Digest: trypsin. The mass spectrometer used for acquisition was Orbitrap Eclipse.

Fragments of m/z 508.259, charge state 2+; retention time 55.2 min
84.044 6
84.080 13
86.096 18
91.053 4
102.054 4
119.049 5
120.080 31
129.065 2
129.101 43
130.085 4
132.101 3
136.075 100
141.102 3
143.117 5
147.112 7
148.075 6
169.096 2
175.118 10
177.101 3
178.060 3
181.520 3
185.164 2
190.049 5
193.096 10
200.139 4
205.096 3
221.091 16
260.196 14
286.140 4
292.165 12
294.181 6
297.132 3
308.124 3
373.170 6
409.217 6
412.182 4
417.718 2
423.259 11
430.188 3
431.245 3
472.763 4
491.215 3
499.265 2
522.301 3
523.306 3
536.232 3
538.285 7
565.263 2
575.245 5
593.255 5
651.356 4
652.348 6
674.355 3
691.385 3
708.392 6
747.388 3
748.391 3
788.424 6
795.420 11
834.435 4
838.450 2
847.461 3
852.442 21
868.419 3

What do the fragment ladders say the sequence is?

At charge 2+, a precursor m/z of 508.259 gives a neutral mass of 1014.503 Da.

y ions in order from the C-terminus, measured from water plus a proton (19.018):
y1 132.101: +113.083 = L/I
y2 260.196: +128.095 = K
y3 423.259: +163.063 = Y
y4 538.285: +115.026 = D
y6 708.392: +170.107 = a gap, perhaps A + V, or G + L/I
y7 795.420: +87.028 = S
y8 852.442: +57.022 = G
Beyond the last y ion, up to the whole peptide (MH+): 163.07 = Y

b series, N-terminal end first, starting from the mass of a proton (1.007):
b2 221.091: +220.084 = a gap, perhaps G + Y
b3 308.124: +87.033 = S
b(n) 593.255: +285.131 = a gap, perhaps E + R, or V + W
Last b ion to whole peptide (MH+, less water): 404.25 = unidentified residues

The steps fix YGS(170.107 Da)DYKL, where a mass stands for residues that they leave open. L is written for L/I.

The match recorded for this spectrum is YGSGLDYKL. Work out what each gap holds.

170.107 Da is GL, whose residues add up to 170.106.
Peptide mass: 1014.502 Da (calculated).

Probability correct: 99%
Peak assignments:
ion	m/z
y1	132.101
y2	260.196
y3	423.259
y4	538.285
y6	708.392
y7	795.420
y8	852.442
b2	221.091
b3	308.124
b6	593.255
y8-H2O	834.435
y8-H2O++	417.718
b6-H2O	575.245
a2	193.096
a6	565.263
int GLD	286.140
int YK	292.165
int SGLD	373.170
K-NH3 immonium	84.080
L/I immonium	86.096
Y immonium	136.075